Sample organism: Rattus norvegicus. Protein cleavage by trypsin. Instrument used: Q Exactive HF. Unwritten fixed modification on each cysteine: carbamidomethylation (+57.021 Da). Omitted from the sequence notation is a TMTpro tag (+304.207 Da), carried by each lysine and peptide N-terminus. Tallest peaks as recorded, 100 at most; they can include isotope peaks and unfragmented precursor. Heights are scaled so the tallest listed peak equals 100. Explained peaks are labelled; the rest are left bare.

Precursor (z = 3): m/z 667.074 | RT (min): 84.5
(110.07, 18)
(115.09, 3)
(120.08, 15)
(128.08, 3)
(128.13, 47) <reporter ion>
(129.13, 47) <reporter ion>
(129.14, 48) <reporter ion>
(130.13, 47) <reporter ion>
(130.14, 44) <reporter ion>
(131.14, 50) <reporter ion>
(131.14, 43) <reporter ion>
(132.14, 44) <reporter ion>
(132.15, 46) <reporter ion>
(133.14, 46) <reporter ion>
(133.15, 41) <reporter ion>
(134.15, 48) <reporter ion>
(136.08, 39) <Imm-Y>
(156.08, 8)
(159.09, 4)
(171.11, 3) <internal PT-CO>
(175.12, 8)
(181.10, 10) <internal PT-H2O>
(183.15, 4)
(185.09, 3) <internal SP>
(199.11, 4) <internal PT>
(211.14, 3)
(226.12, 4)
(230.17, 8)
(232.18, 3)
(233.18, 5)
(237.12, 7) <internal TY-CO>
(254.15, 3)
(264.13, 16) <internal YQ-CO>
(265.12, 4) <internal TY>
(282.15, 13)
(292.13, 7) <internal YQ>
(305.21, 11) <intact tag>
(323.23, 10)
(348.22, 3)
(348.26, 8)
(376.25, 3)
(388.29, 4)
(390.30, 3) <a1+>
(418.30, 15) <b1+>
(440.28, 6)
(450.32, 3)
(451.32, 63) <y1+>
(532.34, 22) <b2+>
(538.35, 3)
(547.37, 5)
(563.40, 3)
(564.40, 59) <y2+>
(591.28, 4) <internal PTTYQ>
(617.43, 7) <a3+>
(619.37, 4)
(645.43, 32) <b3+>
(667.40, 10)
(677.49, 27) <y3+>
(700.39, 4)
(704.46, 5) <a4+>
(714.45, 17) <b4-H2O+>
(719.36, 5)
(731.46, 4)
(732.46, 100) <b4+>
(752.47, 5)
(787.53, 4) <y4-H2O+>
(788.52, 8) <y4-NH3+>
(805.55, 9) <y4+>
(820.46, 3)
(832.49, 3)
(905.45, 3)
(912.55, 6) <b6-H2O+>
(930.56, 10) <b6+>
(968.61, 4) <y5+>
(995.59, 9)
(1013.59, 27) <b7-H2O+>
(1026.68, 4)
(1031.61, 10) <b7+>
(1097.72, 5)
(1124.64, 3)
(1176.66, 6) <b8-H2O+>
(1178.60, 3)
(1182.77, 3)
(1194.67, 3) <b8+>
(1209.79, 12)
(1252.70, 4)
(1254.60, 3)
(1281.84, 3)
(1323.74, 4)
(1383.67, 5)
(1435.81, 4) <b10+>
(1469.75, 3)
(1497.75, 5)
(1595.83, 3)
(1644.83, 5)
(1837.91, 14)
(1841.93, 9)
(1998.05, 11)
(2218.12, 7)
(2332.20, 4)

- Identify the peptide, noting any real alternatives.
  INISPTTYQLLK - 99%

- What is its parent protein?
  Guanylate cyclase soluble subunit alpha-2 (Gucy1a2, Q9WVI4), residues 654 to 665.

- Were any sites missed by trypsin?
  It has none.